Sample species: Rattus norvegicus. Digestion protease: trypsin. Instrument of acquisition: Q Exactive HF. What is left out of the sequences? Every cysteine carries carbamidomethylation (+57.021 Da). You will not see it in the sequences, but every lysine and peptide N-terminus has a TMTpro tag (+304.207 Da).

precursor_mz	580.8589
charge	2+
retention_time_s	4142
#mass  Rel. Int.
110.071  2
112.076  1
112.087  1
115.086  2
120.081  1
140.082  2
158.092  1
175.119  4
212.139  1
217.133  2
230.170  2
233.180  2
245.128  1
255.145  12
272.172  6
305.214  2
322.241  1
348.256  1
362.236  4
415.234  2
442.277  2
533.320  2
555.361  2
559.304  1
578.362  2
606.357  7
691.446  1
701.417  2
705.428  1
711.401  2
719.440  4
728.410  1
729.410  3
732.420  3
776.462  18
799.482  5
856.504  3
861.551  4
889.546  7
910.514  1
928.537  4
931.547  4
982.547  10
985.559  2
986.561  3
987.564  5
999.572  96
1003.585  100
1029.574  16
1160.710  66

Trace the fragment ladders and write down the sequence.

The precursor m/z of 580.8589 at charge 2+ translates to a neutral mass of 1159.703 Da.

The y ions, taken from the C-terminus, build up from water plus a proton (19.018):
y1 175.119: +156.101 = R
y2 272.172: +97.053 = P
y4 442.277: +170.105 = possibly A + V, or G + L/I (order not shown)
y5 555.361: +113.084 = L/I
y7 799.482: +244.121 = possibly F + P, or L/I + M (order not shown)
What is left from the last y ion to MH+: 361.23 = G with the terminal +304.21

Here is the b series, read from the N-terminus and starting from a proton (1.007):
b1 362.236: +361.229 = G with the terminal +304.21
b3 606.357: +244.121 = possibly F + P, or L/I + M (order not shown)
b4 719.440: +113.083 = L/I
b5 776.462: +57.022 = G
b6 889.546: +113.084 = L/I
Mass difference, last b ion to MH+ minus H2O: 253.15 = possibly P + R (order not shown)

That gives G<gap 244.121>LGLPR; these steps do not settle the rest. Leu and Ile weigh the same, so both are written L.

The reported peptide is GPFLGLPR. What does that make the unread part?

Gap 244.121 -> PF (244.121)
Total: 1159.704 Da calculated, 1159.703 Da from the precursor.

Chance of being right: 99%
Peak assignments: 175.119 is y1; 272.172 is y2; 442.277 is y4; 555.361 is y5; 799.482 is y7; 362.236 is b1; 606.357 is b3; 719.440 is b4; 776.462 is b5; 889.546 is b6; 158.092 is y1-NH3; 255.145 is y2-NH3; 578.362 is a3; 691.446 is a4; 861.551 is a6; 1160.710 is precursor; 112.087 is imm(R-NH3); 120.081 is imm(F); 305.214 is intact tag